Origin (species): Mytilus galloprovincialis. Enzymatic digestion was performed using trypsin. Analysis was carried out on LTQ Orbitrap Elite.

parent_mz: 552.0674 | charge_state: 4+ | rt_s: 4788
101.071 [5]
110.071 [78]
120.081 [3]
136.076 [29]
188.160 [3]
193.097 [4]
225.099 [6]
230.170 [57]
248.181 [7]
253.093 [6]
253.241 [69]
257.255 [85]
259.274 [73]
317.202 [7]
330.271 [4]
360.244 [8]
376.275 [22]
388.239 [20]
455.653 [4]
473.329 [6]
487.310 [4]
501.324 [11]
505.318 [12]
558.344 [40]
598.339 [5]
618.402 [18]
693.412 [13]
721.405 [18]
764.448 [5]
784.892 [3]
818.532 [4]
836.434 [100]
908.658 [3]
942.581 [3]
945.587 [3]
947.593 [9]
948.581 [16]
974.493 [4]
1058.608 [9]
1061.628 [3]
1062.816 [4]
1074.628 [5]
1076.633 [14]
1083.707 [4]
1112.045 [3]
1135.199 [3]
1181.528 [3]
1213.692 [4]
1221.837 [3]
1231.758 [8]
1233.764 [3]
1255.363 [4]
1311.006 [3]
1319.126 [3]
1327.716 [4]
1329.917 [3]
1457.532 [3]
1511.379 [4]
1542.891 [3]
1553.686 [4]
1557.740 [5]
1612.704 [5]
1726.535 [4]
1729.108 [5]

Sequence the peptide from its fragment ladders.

The precursor at m/z 552.0674, charge 4+, has a neutral mass of 2204.240 Da.

y ladder, starting at 19.018 for water plus a proton, read from the C-terminus:
y1 376.275: +357.257 = K(+229.16)
y2 505.318: +129.043 = E
y3 618.402: +113.084 = L/I
Remaining mass between the last y ion and MH+: 1586.85 = an unread stretch

Beginning at a proton (1.007), read the b ions from the N-terminus:
b1 317.202: +316.195 = S with the terminal +229.16
b2 388.239: +71.037 = A
b3 501.324: +113.085 = L/I
b4 558.344: +57.020 = G
b5 721.405: +163.061 = Y
b6 836.434: +115.029 = D

Across the two ladders, b 836.434 to the complement of y 618.402: 751.42 = an unread stretch

Result: [TMT6plex]-SALGYD[gap 751.42]LEK[TMT6plex], incomplete where a mass is shown. Read L as L or I.

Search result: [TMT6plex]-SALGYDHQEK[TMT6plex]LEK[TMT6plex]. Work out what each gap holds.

Gap 751.42 -> HQEK[TMT6plex] (751.418)
Total: 2204.241 Da calculated, 2204.240 Da from the precursor.

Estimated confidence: 99%
Interpreted peaks:
101.071,imm(Q)
110.071,imm(H)
136.076,imm(Y)
225.099,int(DH-CO)
230.170,whole tag
253.093,int(DH)
317.202,b1
360.244,a2
376.275,y1
388.239,b2
473.329,a3
487.310,y2-H2O
501.324,b3
505.318,y2
558.344,b4
618.402,y3
693.412,a5
721.405,b5
836.434,b6